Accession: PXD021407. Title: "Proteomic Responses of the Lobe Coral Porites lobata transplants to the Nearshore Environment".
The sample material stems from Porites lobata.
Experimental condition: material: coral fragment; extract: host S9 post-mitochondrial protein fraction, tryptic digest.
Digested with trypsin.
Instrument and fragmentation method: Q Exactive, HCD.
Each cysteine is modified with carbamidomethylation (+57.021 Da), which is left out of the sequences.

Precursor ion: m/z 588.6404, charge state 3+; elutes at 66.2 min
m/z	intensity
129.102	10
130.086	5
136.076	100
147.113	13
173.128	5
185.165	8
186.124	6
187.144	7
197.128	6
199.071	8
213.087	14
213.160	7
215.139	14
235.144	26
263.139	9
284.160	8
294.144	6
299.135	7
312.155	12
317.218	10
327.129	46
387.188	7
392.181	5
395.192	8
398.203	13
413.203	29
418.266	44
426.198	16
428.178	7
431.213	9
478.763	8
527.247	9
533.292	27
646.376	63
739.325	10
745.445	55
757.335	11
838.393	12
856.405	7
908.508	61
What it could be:
1. ESITPDNVYVLDTGLK [99%]
Mods: none | Chemical formula: C78H126N18O28 | Precursor mass error: +0.3 ppm | Intensity explained: 90% | Bond coverage: 9 of 15 | Protein: Gelsolin-like domain-containing protein (PLOB_00030626, A0ABN8S370) | Position in protein: 192-207 | Measured neutral mass: 1762.899 Da | Stretches of unproven order: E1-T4, P5-N7, G14-L15
Interpreted peaks:
- 147.11: y1
- 317.22: y3
- 418.27: y4
- 533.29: y5
- 646.38: y6
- 745.45: y7
- 908.51: y8
- 431.21: b4
- 757.34: b7
- 856.41: b8
- 129.10: y1-18
- 130.09: y1-17
- 199.07: b2-18
- 312.16: b3-18
- 413.20: b4-18
- 739.33: b7-18
- 838.39: b8-18
- 185.17: int(VL-28)
- 187.14: int(IT-28)
- 197.13: int(IT-18)
- 213.09: int(PD)
- 213.16: int(VL)
- 215.14: int(IT)
- 235.14: int(VY-28)
- 263.14: int(VY)
- 327.13: int(PDN)
- 387.19: int(LDTG)
- 426.20: int(PDNV)
- 428.18: int(TPDN)
- 136.08: Imm-Y